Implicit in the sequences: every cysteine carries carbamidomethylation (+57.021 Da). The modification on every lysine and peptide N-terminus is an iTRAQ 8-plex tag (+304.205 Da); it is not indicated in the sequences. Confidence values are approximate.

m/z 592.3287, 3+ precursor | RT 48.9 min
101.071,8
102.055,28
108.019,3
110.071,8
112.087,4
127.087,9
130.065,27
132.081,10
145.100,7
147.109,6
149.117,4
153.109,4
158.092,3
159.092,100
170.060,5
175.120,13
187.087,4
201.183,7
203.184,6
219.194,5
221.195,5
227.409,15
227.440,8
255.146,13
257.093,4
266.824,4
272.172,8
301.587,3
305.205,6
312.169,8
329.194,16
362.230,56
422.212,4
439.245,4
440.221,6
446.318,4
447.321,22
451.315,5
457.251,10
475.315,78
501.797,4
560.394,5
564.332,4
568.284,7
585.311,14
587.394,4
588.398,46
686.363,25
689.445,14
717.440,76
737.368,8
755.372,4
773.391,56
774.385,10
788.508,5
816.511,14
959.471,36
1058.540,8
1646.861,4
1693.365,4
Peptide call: GILEVWSTQQGPR (prob. 99%)
Modified residues: only the fixed ones | Calculated mass: 1773.9680 Da | Precursor mass error: -2.1 ppm | Intensity explained: 76% | Observed mass: 1773.964 Da | Stretches of unproven order: none
Interpreted peaks: 101.071 immonium Q; 102.055 immonium E; 112.087 immonium R-NH3; 158.092 y1-NH3; 159.092 immonium W; 175.120 y1; 255.146 y2-NH3; 272.172 y2; 312.169 y3-NH3; 329.194 y3; 362.230 b1; 439.245 y4-H2O; 440.221 y4-NH3; 447.321 a2; 457.251 y4; 475.315 b2; 568.284 y5-NH3; 585.311 y5; 588.398 b3; 686.363 y6; 689.445 a4; 717.440 b4; 755.372 y7-H2O; 773.391 y7; 816.511 b5; 959.471 y8; 1058.540 y9

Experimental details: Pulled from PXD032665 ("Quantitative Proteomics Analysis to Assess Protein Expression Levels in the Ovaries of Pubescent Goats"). The sample under study is from Capra hircus. Recorded for this sample: strain: Anhui white goat; material: ovary; itraq mix: prepubertal and pubertal ovaries. Proteolysis: trypsin. Data were collected on Q Exactive HF.